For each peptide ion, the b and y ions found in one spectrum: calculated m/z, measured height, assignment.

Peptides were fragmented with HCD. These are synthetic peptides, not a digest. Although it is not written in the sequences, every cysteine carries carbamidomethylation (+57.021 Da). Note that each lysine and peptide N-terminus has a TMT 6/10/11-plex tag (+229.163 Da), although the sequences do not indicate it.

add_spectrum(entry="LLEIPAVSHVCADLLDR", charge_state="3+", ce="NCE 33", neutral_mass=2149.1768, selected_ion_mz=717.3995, ions=[
    (698.4650, 999, "b4"),
    (862.4088, 829, "y7"),
    (585.3809, 599, "b3"),
    (961.4772, 599, "y8"),
    (866.5549, 430, "b6"),
    (1052.6553, 340, "b8"),
    (175.1190, 310, "y1"),
    (516.3140, 310, "y4"),
    (549.7717, 220, "y9++"),
    (965.6233, 210, "b7"),
    (1185.5681, 200, "y10"),
    (595.3608, 190, "b9++"),
    (817.9423, 160, "b13++"),
    (1098.5360, 160, "y9"),
    (702.3781, 150, "y6"),
    (726.8668, 130, "y13++"),
    (593.2877, 120, "y10++"),
    (644.8950, 120, "b10++"),
    (343.2543, 100, "b1"),
    (456.3383, 90, "b2"),
    (1452.7263, 80, "y13"),
    (724.9103, 50, "b11++"),
    (795.5178, 50, "b5"),
    (988.5399, 50, "b16++"),
    (290.1459, 40, "y2"),
    (403.2299, 30, "y3"),
    (642.8219, 30, "y11++"),
    (874.4843, 30, "b14++"),
    (1355.6736, 30, "y12"),
    (760.4288, 20, "b12++"),
    (783.4089, 20, "y14++"),
    (1284.6365, 20, "y11")
])

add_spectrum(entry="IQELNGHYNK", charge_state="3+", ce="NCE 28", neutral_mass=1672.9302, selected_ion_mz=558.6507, ions=[
    (653.3820, 999, "y3"),
    (490.3187, 879, "y2"),
    (511.2850, 659, "b7++"),
    (884.5039, 420, "b6"),
    (395.7241, 290, "y4++"),
    (600.3555, 270, "b3"),
    (592.8167, 210, "b8++"),
    (376.2757, 190, "y1"),
    (424.2348, 180, "y5++"),
    (827.4824, 170, "b5"),
    (713.4395, 150, "b4"),
    (537.7983, 100, "y7++"),
    (343.2543, 70, "b1"),
    (471.3128, 70, "b2"),
    (481.2563, 70, "y6++"),
    (649.8382, 60, "b9++"),
    (847.4623, 50, "y5"),
    (790.4409, 30, "y4"),
    (961.5053, 20, "y6")
])

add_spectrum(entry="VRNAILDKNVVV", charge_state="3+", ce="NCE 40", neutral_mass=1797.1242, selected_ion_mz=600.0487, ions=[
    (506.3111, 999, "b7++"),
    (600.3817, 981, "y9++"),
    (741.9615, 673, "b9++"),
    (335.7135, 218, "b4++"),
    (392.2556, 200, "b5++"),
    (217.1547, 164, "y2"),
    (300.1950, 164, "b3++"),
    (243.1735, 145, "b2++"),
    (1011.6149, 145, "b7"),
    (448.7976, 127, "b6++"),
    (787.5239, 127, "y5"),
    (791.4957, 127, "b10++"),
    (783.5038, 109, "b5"),
    (684.9400, 91, "b8++"),
    (118.0863, 73, "y1"),
    (670.4198, 73, "b4"),
    (329.2386, 55, "b1"),
    (599.3827, 55, "b3"),
    (902.5508, 55, "y6"),
    (896.5879, 36, "b6"),
    (1015.6349, 36, "y7"),
    (841.0299, 18, "b11++")
])